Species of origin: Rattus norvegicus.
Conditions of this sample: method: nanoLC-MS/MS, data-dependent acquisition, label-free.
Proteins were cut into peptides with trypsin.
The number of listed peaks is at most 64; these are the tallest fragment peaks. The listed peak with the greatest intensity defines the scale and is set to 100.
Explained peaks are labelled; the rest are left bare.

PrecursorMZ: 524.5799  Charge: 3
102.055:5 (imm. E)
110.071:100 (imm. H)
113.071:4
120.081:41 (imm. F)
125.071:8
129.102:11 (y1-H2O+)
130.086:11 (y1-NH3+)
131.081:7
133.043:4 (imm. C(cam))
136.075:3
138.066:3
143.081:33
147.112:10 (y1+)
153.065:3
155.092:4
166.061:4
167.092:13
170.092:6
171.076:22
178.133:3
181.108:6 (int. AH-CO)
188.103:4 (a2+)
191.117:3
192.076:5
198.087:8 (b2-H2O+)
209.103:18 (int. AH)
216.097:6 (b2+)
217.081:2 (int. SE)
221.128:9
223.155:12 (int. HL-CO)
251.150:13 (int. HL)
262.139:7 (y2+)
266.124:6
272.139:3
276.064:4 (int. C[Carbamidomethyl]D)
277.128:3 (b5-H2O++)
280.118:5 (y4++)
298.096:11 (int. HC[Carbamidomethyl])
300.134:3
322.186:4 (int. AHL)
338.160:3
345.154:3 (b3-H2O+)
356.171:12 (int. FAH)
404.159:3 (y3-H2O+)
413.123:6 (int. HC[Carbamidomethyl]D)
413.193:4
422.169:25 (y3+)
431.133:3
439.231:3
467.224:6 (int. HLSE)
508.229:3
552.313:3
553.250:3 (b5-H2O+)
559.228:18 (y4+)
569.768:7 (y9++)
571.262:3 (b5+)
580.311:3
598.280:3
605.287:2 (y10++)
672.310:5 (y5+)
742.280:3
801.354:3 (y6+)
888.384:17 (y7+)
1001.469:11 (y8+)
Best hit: [Carbamidomethyl]-GTFAHLSELHC[Carbamidomethyl]DK
Est. probability: 70%
Measured neutral mass: 1570.718 Da